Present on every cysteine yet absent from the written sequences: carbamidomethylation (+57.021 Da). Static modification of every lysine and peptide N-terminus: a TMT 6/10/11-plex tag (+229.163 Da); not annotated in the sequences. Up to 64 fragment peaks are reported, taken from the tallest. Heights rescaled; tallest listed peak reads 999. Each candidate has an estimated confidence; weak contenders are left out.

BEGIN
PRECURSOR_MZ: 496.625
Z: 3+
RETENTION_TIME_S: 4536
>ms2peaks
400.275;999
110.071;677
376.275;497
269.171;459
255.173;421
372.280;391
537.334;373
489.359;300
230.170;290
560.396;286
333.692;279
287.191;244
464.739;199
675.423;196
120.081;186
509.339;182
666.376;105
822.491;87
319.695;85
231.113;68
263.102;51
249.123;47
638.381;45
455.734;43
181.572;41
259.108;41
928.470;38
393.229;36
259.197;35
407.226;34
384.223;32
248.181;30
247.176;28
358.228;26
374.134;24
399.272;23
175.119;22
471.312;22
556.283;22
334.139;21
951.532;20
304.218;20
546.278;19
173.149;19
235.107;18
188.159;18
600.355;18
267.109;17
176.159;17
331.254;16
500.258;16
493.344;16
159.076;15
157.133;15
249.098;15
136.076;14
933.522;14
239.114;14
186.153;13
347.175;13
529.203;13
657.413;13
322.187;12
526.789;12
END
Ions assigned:
376.275	y1 +K
489.359	y2 +L
560.396	y3 +A
675.423	y4 +D
822.491	y5 +F
951.532	y6 +E
287.191	b1 +G
400.275	b2 +L
537.334	b3 +H
269.171	b3^2
666.376	b4 +E
333.692	b4^2
407.226	b5^2 +F
928.470	b6 +D
464.739	b6^2
500.258	b7^2 +A
657.413	y4-H2O
933.522	y6-H2O
455.734	b6-H2O^2
259.197	a1
372.280	a2
509.339	a3
638.381	a4
235.107	internal FD-CO
239.114	internal HE-CO
249.098	internal HE-H2O
263.102	internal FD
267.109	internal HE
334.139	internal FDA
529.203	internal HEFD
110.071	imm. H
120.081	imm. F
230.170	whole tag
Best candidate: GLHEFDALK
Confidence: 99%
Modified residues: only the fixed ones
Formula: C63[13C]8H112N14[15N]2O18
Share of listed intensity explained: 84%
Bond coverage: 8 of 8
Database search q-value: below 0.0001
Protein: Phosphatidylinositol 4,5-bisphosphate 3-kinase catalytic subunit beta isoform (Pik3cb, Q8BTI9)
Position in protein: 127-135
Taxon: Mus musculus
Precursor neutral mass: 1486.853 Da
Residues whose order the peaks leave open: none

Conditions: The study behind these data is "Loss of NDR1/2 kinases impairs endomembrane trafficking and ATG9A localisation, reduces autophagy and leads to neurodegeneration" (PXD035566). This sample is of Mus musculus origin. Hippocampus lysis, trypsin digestion, TMT 10-plex labelling, pooling, C18 cleanup, sequential TiO2/Fe-NTA phosphoenrichment (flow-through for total proteome), high-pH reversed-phase fractionation; DDA on Orbitrap Eclipse with HCD MS2 or SPS MS3. Conditions of this sample: strain: C57BL/6J background; material: hippocampus; time: postnatal day 20; extract: total proteome (phospho-enrichment flow-through), high-pH reversed-phase fraction; tmt mix: 5 control and 5 Ndr1/2 double knockout hippocampi; fraction: high-pH fraction 4. Proteins were cut into peptides with trypsin. The measurements used Orbitrap Eclipse as the mass spectrometer and HCD for fragmentation.